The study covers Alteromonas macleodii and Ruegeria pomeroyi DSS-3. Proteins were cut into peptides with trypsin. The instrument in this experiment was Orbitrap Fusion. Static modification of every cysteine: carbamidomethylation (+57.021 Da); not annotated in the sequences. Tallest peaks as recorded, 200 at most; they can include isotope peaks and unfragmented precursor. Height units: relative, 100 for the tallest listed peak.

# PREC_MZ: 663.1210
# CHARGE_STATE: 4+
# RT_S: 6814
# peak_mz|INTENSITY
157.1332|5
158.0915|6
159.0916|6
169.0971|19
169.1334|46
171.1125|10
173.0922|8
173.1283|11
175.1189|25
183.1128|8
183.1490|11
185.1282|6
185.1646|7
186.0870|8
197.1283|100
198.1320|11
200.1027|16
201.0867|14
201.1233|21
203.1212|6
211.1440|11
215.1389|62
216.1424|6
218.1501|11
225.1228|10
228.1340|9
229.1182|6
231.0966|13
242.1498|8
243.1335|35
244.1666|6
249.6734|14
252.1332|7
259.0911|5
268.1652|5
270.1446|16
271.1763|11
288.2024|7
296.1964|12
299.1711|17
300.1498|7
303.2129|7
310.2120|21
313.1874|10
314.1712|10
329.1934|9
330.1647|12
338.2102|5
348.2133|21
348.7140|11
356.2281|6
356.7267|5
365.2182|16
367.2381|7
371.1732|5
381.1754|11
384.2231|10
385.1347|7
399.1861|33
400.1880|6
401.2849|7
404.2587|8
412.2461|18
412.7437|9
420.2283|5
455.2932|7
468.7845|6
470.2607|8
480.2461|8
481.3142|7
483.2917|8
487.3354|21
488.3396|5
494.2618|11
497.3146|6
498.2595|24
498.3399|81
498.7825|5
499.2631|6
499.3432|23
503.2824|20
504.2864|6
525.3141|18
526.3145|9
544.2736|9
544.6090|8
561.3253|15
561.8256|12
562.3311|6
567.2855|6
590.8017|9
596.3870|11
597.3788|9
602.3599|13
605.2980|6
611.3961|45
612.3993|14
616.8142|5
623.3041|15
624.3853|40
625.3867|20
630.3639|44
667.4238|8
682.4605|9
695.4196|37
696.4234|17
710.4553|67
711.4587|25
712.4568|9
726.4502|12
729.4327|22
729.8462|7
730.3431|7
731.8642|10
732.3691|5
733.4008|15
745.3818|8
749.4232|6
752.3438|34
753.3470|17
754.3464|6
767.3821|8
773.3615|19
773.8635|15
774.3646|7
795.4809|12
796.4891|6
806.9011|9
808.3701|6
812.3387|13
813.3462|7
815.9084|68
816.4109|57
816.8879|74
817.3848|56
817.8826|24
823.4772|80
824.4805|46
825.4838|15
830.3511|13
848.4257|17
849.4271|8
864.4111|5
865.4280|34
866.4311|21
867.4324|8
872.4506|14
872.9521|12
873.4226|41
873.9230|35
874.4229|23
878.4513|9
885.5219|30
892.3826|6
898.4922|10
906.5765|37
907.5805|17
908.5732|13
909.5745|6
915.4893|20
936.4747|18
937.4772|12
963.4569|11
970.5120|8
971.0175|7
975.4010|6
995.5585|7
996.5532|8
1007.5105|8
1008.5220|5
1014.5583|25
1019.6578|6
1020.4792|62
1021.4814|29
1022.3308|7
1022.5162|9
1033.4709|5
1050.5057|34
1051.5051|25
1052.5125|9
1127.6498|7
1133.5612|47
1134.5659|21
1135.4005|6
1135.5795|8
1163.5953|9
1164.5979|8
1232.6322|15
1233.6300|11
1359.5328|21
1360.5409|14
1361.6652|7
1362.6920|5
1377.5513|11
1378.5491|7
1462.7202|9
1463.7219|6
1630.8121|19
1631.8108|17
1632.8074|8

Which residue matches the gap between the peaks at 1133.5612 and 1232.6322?
That is a gap of 99.0710, so it matches valine (V) (residue mass 99.0684).

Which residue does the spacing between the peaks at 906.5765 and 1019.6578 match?
Taking the difference yields 113.0813, in agreement with leucine or isoleucine (L/I), residue mass 113.0841.

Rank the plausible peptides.
KVAIAAGVPVIPATEVLGDDMDAIRK (0.99)

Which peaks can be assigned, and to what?
815.9084 y15^2
710.4553 b8
1020.4792 y9
816.4109 y15^2 iso1
1133.5612 y10
906.5765 b10
399.1861 internal PATE
1021.4814 y9 iso1
711.4587 b8 iso1
498.2595 internal PATEV
310.2120 internal PVI
1134.5659 y10 iso1
487.3354 y4
1630.8121 y15
299.1711 internal AAGV
1631.8108 y15 iso1
907.5805 b10 iso1
848.4257 y7
200.1027 internal AAG
270.1446 internal PAT
733.4008 y6
1232.6322 y11
872.4506 y16^2
602.3599 y5
330.1647 internal TEV
296.1964 internal VPV
872.9521 y16^2 iso1
963.4569 y8
211.1440 b2-17
1233.6300 y11 iso1
731.8642 y13^2
313.1874 internal IAAG
682.4605 a8
544.2736 y15^3
228.1340 internal AGV
806.9011 y15-18^2
712.4568 b8 iso2
1462.7202 y13
1632.8074 y15 iso2
970.5120 y18^2
404.2587 b9^2
849.4271 y7 iso1
544.6090 y15^3 iso1
767.3821 y14^2
303.2129 y2
252.1332 internal PAT-18
1361.6652 y12
971.0175 y18^2 iso1
499.2631 internal PATEV iso1
1019.6578 b11
567.2855 y10^2
400.1880 internal PATE iso1
1463.7219 y13 iso1
732.3691 y13^2 iso1
488.3396 y4 iso1
616.8142 y11^2

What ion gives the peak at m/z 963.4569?
m/z 963.4569 is due to y8, that is, the last 8 residues (DDMDAIRK), charge 1+.

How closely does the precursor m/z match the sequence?
Theoretical m/z 663.1216; mass error -0.8 ppm.

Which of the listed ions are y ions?
y2, y4, y5, y6, y7, y8, y9, y10, y11, y12, y13, y14, y15, y16 and y18.

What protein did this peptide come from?
Pyruvate carboxylase (pyc, Q5LU87, Ruegeria pomeroyi), residues 124 to 149.